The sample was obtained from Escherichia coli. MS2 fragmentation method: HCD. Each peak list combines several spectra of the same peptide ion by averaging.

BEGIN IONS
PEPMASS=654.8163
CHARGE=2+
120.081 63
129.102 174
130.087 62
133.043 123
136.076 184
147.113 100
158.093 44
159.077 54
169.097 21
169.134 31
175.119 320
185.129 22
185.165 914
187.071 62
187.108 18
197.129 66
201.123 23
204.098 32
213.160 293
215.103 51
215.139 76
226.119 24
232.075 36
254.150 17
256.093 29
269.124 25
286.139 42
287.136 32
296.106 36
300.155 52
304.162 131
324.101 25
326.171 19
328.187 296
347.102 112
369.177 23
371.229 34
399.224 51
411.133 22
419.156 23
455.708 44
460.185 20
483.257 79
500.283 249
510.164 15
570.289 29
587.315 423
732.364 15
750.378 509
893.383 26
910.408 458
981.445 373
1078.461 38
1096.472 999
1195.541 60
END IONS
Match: LVDAC(+57.02)YSPVER
Match probability: 99%
Chemical formula: C56H89N15O19S
Monoisotopic mass: 1307.6180 Da
Explained intensity: 89%
Bond coverage: 9 of 10
Protein's organism: Escherichia coli
Residues whose order the peaks leave open: P8-V9
Peaks accounted for: Imm-C(cam) (133.043); Imm-Y (136.076); y1-NH3 (158.093); DA-CO internal (159.077); PV-CO internal (169.134); y1 (175.119); a2 (185.165); DA internal (187.071); VD-CO internal (187.108); PV internal (197.129); b2 (213.160); VD internal (215.103); AC(+57.02) internal (232.075); VDA internal (286.139); y2-NH3 (287.136); C(+57.02)Y-CO internal (296.106); y2 (304.162); C(+57.02)Y internal (324.101); PVE internal (326.171); b3 (328.187); DAC(+57.02) internal (347.102); a4 (371.229); b4 (399.224); C(+57.02)YS internal (411.133); y7++ (455.708); y4-NH3 (483.257); y4 (500.283); DAC(+57.02)Y internal (510.164); y5-NH3 (570.289); y5 (587.315); y6-H2O (732.364); y6 (750.378); y7-NH3 (893.383); y7 (910.408); y8 (981.445); y9-H2O (1078.461); y9 (1096.472); y10 (1195.541)